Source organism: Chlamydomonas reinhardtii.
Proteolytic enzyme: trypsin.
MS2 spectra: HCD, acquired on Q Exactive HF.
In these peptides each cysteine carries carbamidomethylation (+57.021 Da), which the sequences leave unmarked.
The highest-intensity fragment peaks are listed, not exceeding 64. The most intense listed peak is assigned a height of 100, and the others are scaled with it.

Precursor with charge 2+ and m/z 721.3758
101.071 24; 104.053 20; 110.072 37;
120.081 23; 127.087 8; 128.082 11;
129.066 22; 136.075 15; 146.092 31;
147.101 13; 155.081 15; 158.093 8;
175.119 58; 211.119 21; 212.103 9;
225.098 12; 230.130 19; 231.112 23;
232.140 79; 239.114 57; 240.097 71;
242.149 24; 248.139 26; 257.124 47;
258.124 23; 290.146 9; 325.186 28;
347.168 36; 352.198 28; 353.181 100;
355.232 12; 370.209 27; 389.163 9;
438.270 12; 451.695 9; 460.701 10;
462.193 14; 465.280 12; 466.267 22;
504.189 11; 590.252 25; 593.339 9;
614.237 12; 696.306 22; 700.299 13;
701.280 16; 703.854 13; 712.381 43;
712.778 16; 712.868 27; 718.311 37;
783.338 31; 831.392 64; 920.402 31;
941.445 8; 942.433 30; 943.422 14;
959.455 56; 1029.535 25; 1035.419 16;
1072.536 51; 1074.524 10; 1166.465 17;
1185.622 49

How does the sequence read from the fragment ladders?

The precursor at m/z 721.3758 with charge 2+ has a neutral mass of 1440.737 Da.

From a start of water plus a proton (19.018), the y ions read from the C-terminal end:
y1 175.119: +156.101 = R
y2 232.140: +57.021 = G
y3 347.168: +115.028 = D
y4 462.193: +115.025 = D
y5 590.252: +128.059 = Q
y6 718.311: +128.059 = Q
y7 831.392: +113.081 = L/I
y8 959.455: +128.063 = Q
y9 1072.536: +113.081 = L/I
y10 1185.622: +113.086 = L/I
Intact peptide (MH+) less the final y ion: 256.12 = maybe Q + Q

b ladder, starting at 1.007 for a proton, read from the N-terminus:
b2 257.124: +256.117 = maybe Q + Q
b3 370.209: +113.085 = L/I

Partial sequence: {256.117}LLQLQQDDGR. L is written for L/I.

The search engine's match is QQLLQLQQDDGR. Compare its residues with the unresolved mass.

256.117: QQ, 256.117 by calculation
Total: 1440.732 Da calculated, 1440.737 Da from the precursor.

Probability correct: 99%
Peak assignments: 175.119 y1 | 232.140 y2 | 347.168 y3 | 462.193 y4 | 590.252 y5 | 718.311 y6 | 831.392 y7 | 959.455 y8 | 1072.536 y9 | 1185.622 y10 | 257.124 b2 | 370.209 b3 | 158.093 y1-NH3 | 700.299 y6-H2O | 701.280 y6-NH3 | 941.445 y8-H2O | 942.433 y8-NH3 | 239.114 b2-H2O | 240.097 b2-NH3 | 352.198 b3-H2O | 353.181 b3-NH3 | 465.280 b4-H2O | 466.267 b4-NH3 | 593.339 b5-H2O | 101.071 a1 | 242.149 internal QL | 355.232 internal QLL
Further peaks fit a co-eluting peptide: QFMDHSGWYDR (2+, m/z 721.30): 290.146 y2 | 696.306 y5 | 783.338 y6 | 920.402 y7 | 1166.465 y9